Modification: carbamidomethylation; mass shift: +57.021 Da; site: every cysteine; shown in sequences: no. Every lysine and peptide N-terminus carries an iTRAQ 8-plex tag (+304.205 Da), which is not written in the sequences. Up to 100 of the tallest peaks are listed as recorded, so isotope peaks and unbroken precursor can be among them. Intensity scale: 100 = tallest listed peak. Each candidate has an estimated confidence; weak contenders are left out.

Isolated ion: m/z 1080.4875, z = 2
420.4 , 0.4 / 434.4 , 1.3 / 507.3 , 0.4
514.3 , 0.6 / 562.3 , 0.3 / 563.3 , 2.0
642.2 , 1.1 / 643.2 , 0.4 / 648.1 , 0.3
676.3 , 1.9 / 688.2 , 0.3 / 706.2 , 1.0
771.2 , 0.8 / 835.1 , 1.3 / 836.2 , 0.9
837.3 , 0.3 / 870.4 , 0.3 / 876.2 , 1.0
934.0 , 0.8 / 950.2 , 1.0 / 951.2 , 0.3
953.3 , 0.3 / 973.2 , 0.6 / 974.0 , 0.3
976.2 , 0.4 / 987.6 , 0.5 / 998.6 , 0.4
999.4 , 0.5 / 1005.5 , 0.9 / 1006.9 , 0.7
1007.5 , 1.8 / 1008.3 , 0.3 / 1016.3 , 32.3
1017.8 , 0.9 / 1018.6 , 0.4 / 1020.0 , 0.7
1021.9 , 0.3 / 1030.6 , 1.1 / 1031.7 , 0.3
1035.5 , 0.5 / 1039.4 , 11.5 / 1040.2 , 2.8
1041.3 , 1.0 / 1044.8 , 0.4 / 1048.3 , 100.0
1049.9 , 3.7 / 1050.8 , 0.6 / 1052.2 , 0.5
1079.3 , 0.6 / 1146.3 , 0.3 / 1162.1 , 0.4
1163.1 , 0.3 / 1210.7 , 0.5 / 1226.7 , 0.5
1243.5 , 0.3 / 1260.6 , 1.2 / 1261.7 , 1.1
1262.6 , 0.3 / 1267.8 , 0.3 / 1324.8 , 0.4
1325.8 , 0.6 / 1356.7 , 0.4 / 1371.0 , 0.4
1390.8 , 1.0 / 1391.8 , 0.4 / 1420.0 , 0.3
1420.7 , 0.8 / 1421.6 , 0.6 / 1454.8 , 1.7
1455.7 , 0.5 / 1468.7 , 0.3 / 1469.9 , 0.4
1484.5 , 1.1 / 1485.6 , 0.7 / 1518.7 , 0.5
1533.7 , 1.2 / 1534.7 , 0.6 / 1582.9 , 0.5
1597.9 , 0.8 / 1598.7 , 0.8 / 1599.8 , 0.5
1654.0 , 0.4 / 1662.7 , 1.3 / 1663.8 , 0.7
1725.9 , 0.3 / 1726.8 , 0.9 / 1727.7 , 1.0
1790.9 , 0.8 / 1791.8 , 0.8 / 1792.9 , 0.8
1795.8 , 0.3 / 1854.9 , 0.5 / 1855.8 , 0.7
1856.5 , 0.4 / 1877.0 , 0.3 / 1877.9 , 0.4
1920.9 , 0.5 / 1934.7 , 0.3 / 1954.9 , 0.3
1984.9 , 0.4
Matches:
1. EEICNEM[Oxidation]VEQM[Oxidation]QQR | 0.90
Theoretical neutral mass: 2158.9600 Da | Matched intensity: 0% | Cleavages seen: 0 of 13 | Source protein: Kinesin-like protein (Kif20a, A6J2V3) | Position in protein: 589-602 | Residues whose order the peaks leave open: E1-R14
Explained peaks: no assignments

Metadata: Sample species: Rattus rattus. Experimental condition: material: INS-1E insulinoma cells; strain: INS-1E. Protein digestion was performed with trypsin. Instrument: LTQ Orbitrap Velos, CID. Fragment masses are of low resolution, good to about 0.5 m/z.